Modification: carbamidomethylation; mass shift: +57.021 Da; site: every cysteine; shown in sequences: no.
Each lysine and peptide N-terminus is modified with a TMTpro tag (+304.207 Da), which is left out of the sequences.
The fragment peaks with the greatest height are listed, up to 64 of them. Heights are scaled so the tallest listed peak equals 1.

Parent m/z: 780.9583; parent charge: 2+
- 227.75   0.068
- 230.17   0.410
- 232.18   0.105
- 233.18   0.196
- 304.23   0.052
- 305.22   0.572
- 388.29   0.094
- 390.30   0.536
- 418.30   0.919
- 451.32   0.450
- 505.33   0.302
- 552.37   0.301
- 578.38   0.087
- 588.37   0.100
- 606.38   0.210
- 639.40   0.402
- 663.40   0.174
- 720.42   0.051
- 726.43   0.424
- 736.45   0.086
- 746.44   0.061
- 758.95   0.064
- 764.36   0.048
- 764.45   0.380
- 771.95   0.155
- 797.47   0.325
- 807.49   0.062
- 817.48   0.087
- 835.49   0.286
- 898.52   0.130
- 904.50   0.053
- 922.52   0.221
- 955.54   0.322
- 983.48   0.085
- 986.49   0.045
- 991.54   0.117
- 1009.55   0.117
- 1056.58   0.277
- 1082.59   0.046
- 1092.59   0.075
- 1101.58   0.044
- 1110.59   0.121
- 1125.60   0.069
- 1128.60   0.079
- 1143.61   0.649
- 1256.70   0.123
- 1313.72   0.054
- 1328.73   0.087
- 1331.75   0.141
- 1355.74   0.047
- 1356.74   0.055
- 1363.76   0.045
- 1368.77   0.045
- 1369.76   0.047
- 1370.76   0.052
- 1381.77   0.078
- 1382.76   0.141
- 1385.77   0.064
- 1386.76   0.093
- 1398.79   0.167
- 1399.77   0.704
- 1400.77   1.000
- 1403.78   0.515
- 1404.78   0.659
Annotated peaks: 418.30 [b1], 1143.61 [y9], 305.22 [intact tag], 390.30 [a1], 451.32 [y1], 726.43 [y4], 639.40 [y3], 764.45 [b5], 797.47 [y5], 955.54 [y7], 505.33 [b2], 552.37 [y2], 835.49 [b6], 1056.58 [y8], 922.52 [b7], 606.38 [b3], 663.40 [b4], 771.95 [precursor-H2O(2+)], 898.52 [y6], 1110.59 [b9], 991.54 [b8-H2O], 1009.55 [b8], 588.37 [b3-H2O], 817.48 [b6-H2O], 578.38 [a3], 736.45 [a5], 1092.59 [b9-H2O], 1125.60 [y9-H2O], 807.49 [a6], 746.44 [b5-H2O], 904.50 [b7-H2O], 1082.59 [a9]
Peptide candidates: {"ISTGTASSTK": "almost certain, 99%"}
Modifications: only the fixed ones; Chemical formula: C54[13C]14H119N13[15N]4O23; Calculated monoisotopic mass: 1559.9016 Da; Explained intensity: 60%; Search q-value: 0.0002; From protein: Cytospin-A (SPECC1L, Q69YQ0); Location: 100-109; Neutral mass: 1559.902 Da

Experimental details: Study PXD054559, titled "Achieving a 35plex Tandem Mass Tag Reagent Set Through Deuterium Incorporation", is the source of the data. Biological source: Homo sapiens. Recorded for this sample: material: cells. Proteins were subjected to digestion with trypsin. The technique used to fragment the peptides was HCD.